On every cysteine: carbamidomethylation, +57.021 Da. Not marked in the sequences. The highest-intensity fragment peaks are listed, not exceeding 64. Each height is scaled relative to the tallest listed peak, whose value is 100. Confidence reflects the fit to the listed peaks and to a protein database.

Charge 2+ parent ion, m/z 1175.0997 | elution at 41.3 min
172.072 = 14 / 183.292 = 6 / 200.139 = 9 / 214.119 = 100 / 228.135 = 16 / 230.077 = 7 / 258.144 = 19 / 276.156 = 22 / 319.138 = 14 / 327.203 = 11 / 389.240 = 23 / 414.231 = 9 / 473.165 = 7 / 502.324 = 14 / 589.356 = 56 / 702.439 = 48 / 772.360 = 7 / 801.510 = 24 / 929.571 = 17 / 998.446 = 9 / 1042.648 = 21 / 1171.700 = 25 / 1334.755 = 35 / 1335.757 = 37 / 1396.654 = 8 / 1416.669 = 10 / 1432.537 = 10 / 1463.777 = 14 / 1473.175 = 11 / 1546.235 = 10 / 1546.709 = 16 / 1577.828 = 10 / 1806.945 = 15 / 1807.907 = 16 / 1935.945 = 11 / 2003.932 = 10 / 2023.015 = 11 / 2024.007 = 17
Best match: VNISENDNEYELQVISLIEK (99%)
Modifications: none
Formula: C102H165N25O38
Calculated monoisotopic mass: 2348.1747 Da
Mass error: +4.3 ppm
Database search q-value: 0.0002
Precursor neutral mass: 2348.185 Da
Fragment assignments:
| m/z | ion |
|---|---|
| 214.119 | b2 |
| 589.356 | y5 |
| 702.439 | y6 |
| 1335.757 | y11 isotope |
| 1334.755 | y11 |
| 1171.700 | y10 |
| 801.510 | y7 |
| 389.240 | y3 |
| 276.156 | y2 |
| 1042.648 | y9 |
| 258.144 | y2-H2O |
| 929.571 | y8 |
| 2024.007 | y17 isotope |
| 228.135 | NI internal |
| 1806.945 | y15 |
| 502.324 | y4 |
| 1463.777 | y12 |
| 2023.015 | y17 |
| 327.203 | b3 |
| 1935.945 | y16 |
| 1577.828 | y13 |
| 414.231 | b4 |
| 200.139 | NI-CO internal |
| 473.165 | ENDN internal |
| 772.360 | b7 |
| 230.077 | ND internal |

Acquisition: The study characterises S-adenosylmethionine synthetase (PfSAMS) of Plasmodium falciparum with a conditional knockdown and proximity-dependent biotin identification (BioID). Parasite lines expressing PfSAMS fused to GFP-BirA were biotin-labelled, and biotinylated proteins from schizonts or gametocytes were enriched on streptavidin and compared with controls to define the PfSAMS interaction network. Peptides were generated by digestion with trypsin. The experiment used HCD for fragmentation.